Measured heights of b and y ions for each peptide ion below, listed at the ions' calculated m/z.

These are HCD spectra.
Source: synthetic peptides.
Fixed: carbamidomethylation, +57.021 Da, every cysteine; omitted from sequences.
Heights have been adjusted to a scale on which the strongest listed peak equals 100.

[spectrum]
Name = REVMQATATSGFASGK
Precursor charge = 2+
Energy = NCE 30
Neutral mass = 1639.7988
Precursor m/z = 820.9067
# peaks
ion 147.113: 30 "y1"; ion 204.134: 76 "y2"; ion 286.151: 7 "b2"
ion 291.166: 100 "y3"; ion 362.203: 52 "y4"; ion 385.219: 6 "b3"
ion 494.748: 6 "b9^2"; ion 509.272: 7 "y5"; ion 516.260: 18 "b4"
ion 566.293: 31 "y6"; ion 644.318: 27 "b5"; ion 653.325: 31 "y7"
ion 715.356: 23 "b6"; ion 754.373: 21 "y8"; ion 816.403: 29 "b7"
ion 825.410: 14 "y9"; ion 887.440: 32 "b8"; ion 926.458: 7 "y10"
ion 988.488: 40 "b9"; ion 997.495: 6 "y11"; ion 1075.520: 21 "b10"
ion 1132.542: 51 "b11"; ion 1279.610: 36 "b12"; ion 1350.647: 41 "b13"
ion 1437.679: 29 "b14"; ion 1494.701: 13 "b15"

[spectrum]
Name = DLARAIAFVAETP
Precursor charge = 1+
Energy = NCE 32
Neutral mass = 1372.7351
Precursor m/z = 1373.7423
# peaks
ion 229.118: 6 "b2"; ion 300.155: 8 "b3"; ion 456.257: 22 "b4"
ion 527.294: 9 "b5"; ion 640.378: 6 "b6"; ion 711.415: 6 "b7"
ion 858.483: 8 "b8"; ion 957.552: 6 "b9"; ion 1028.589: 12 "b10"
ion 1145.631: 4 "y11"; ion 1157.631: 66 "b11"; ion 1258.715: 100 "y12"

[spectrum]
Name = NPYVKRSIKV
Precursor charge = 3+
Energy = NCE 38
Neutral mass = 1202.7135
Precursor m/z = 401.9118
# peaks
ion 118.086: 49 "y1"; ion 212.103: 15 "b2"; ion 246.181: 43 "y2"
ion 365.750: 14 "y6^2"; ion 415.285: 22 "y7^2"; ion 496.816: 48 "y8^2"
ion 602.398: 24 "y5"; ion 730.493: 100 "y6"; ion 829.562: 58 "y7"
ion 992.625: 45 "y8"

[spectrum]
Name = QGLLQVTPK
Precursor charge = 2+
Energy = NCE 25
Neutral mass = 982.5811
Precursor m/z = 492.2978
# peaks
ion 147.113: 7 "y1"; ion 186.087: 15 "b2"; ion 244.166: 100 "y2"
ion 286.674: 4 "y5^2"; ion 299.171: 28 "b3"; ion 343.216: 24 "y6^2"
ion 345.213: 66 "y3"; ion 399.758: 7 "y7^2"; ion 412.255: 13 "b4"
ion 428.269: 1 "y8^2"; ion 444.282: 54 "y4"; ion 540.314: 2 "b5"
ion 572.340: 94 "y5"; ion 639.382: 2 "b6"; ion 685.424: 42 "y6"
ion 740.430: 3 "b7"; ion 798.508: 14 "y7"; ion 837.483: 1 "b8"
ion 855.530: 13 "y8"

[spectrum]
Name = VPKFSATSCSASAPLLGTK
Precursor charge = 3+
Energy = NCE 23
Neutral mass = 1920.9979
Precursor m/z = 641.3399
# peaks
ion 147.113: 9 "y1"; ion 197.128: 2 "b2"; ion 305.182: 9 "y3"
ion 314.705: 14 "y6^2"; ion 350.224: 2 "y7^2"; ion 393.740: 2 "y8^2"
ion 409.724: 2 "b8^2"; ion 418.266: 3 "y4"; ion 429.258: 2 "y9^2"
ion 472.774: 2 "y10^2"; ion 489.739: 13 "b9^2"; ion 533.255: 15 "b10^2"
ion 552.790: 13 "y11^2"; ion 568.774: 27 "b11^2"; ion 596.306: 3 "y12^2"
ion 612.290: 11 "b12^2"; ion 628.403: 79 "y6"; ion 647.808: 11 "b13^2"
ion 699.440: 32 "y7"; ion 731.409: 9 "b7"; ion 786.472: 100 "y8"
ion 809.419: 2 "b16^2"; ion 818.441: 12 "b8"; ion 857.509: 39 "y9"
ion 863.446: 2 "y17^2"; ion 911.972: 8 "y18^2"; ion 944.541: 43 "y10"
ion 978.471: 10 "b9"; ion 1065.503: 3 "b10"; ion 1104.572: 2 "y11"
ion 1136.541: 3 "b11"

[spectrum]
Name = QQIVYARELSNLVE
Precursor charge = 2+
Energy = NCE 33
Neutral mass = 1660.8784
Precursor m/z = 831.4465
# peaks
ion 148.060: 39 "y1"; ion 247.129: 61 "y2"; ion 257.124: 100 "b2"
ion 360.213: 3 "y3"; ion 370.208: 44 "b3"; ion 469.277: 11 "b4"
ion 474.256: 3 "y4"; ion 494.764: 3 "b8^2"; ion 551.306: 5 "b9^2"
ion 594.822: 9 "b10^2"; ion 632.340: 5 "b5"; ion 651.844: 24 "b11^2"
ion 708.386: 10 "b12^2"; ion 859.478: 6 "b7"; ion 959.516: 16 "y8"
ion 988.521: 11 "b8"; ion 1030.553: 32 "y9"; ion 1101.605: 18 "b9"
ion 1188.637: 14 "b10"; ion 1193.616: 81 "y10"; ion 1292.684: 76 "y11"
ion 1302.680: 40 "b11"; ion 1405.769: 67 "y12"; ion 1415.764: 21 "b12"
ion 1533.827: 3 "y13"

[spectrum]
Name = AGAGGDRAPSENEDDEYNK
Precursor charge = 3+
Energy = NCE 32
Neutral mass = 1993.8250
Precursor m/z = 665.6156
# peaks
ion 129.066: 52 "b2"; ion 147.113: 20 "y1"; ion 200.103: 24 "b3"
ion 261.156: 30 "y2"; ion 424.219: 12 "y3"; ion 553.262: 14 "y4"
ion 656.311: 21 "b8"; ion 668.289: 18 "y5"; ion 783.316: 29 "y6"
ion 783.837: 13 "y13^2"; ion 869.861: 35 "y15^2"; ion 898.372: 100 "y16^2"
ion 912.358: 21 "y7"; ion 933.890: 34 "y17^2"; ion 962.401: 25 "y18^2"
ion 969.438: 18 "b11"; ion 1026.401: 13 "y8"

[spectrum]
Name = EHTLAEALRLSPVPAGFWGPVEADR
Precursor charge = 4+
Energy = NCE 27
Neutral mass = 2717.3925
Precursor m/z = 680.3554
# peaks
ion 175.119: 6 "y1"; ion 267.109: 10 "b2"; ion 290.146: 2 "y2"
ion 343.677: 33 "y6^2"; ion 361.183: 7 "y3"; ion 368.156: 4 "b3"
ion 372.188: 16 "y7^2"; ion 465.227: 20 "y8^2"; ion 481.241: 3 "b4"
ion 490.226: 13 "y4"; ion 505.616: 2 "b14^3"; ion 538.762: 5 "y9^2"
ion 548.302: 8 "b16^3"; ion 552.278: 3 "b5"; ion 589.294: 7 "y5"
ion 597.325: 3 "b17^3"; ion 611.333: 12 "b11^2"; ion 651.317: 19 "y12^2"
ion 659.351: 3 "b18^3"; ion 659.859: 5 "b12^2"; ion 678.358: 3 "b19^3"
ion 681.320: 10 "b6"; ion 686.347: 71 "y6"; ion 709.394: 57 "b13^2"
ion 743.368: 100 "y7"; ion 752.357: 3 "b7"; ion 757.920: 3 "b14^2"
ion 784.422: 3 "y22^3"; ion 793.438: 12 "b15^2"; ion 821.949: 48 "b16^2"
ion 849.436: 4 "y16^2"; ion 865.441: 2 "b8"; ion 895.483: 42 "b17^2"
ion 929.448: 32 "y8"; ion 988.523: 4 "b18^2"; ion 1017.034: 8 "b19^2"
ion 1021.543: 2 "b9"; ion 1076.516: 2 "y9"; ion 1133.537: 7 "y10"
ion 1221.659: 6 "b11"; ion 1417.780: 13 "b13"

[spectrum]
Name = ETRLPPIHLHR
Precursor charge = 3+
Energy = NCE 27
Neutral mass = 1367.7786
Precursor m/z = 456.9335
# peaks
ion 175.119: 38 "y1"; ion 213.135: 1 "y3^2"; ion 231.098: 1 "b2"
ion 250.645: 5 "b4^2"; ion 281.664: 97 "y4^2"; ion 299.171: 92 "b5^2"
ion 312.178: 35 "y2"; ion 347.698: 49 "b6^2"; ion 386.732: 4 "y6^2"
ion 387.199: 5 "b3"; ion 404.240: 3 "b7^2"; ion 425.262: 100 "y3"
ion 435.259: 23 "y7^2"; ion 472.769: 47 "b8^2"; ion 491.801: 3 "y8^2"
ion 500.283: 37 "b4"; ion 529.311: 11 "b9^2"; ion 562.321: 90 "y4"
ion 569.851: 1 "y9^2"; ion 597.336: 5 "b5"; ion 597.841: 7 "b10^2"
ion 620.375: 2 "y10^2"; ion 675.405: 12 "y5"; ion 694.388: 1 "b6"
ion 772.458: 10 "y6"; ion 807.472: 57 "b7"; ion 869.510: 1 "y7"
ion 944.531: 2 "b8"; ion 1057.615: 3 "b9"

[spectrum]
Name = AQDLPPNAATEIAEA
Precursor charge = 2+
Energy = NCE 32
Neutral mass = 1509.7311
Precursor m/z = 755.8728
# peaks
ion 200.103: 30 "b2"; ion 219.098: 10 "y2"; ion 290.135: 8 "y3"
ion 315.130: 100 "b3"; ion 428.214: 23 "b4"; ion 807.400: 5 "b8"
ion 1083.532: 30 "y11"; ion 1108.527: 9 "b11"

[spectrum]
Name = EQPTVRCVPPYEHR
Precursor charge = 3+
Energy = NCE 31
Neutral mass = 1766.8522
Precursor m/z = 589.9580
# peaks
ion 175.119: 6 "y1"; ion 258.108: 9 "b2"; ion 312.178: 7 "y2"
ion 351.172: 4 "y5^2"; ion 399.698: 27 "y6^2"; ion 555.277: 3 "b5"
ion 604.284: 2 "y4"; ion 656.833: 1 "y10^2"; ion 701.337: 21 "y5"
ion 707.356: 4 "y11^2"; ion 755.883: 100 "y12^2"; ion 798.389: 30 "y6"
ion 970.477: 2 "b8"

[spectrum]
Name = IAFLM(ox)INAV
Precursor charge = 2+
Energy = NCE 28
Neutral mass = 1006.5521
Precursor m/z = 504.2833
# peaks
ion 118.086: 93 "y1"; ion 185.128: 74 "b2"; ion 189.123: 68 "y2"
ion 332.197: 60 "b3"; ion 592.316: 100 "b5"; ion 705.400: 42 "b6"
ion 819.443: 38 "b7"; ion 890.480: 41 "b8"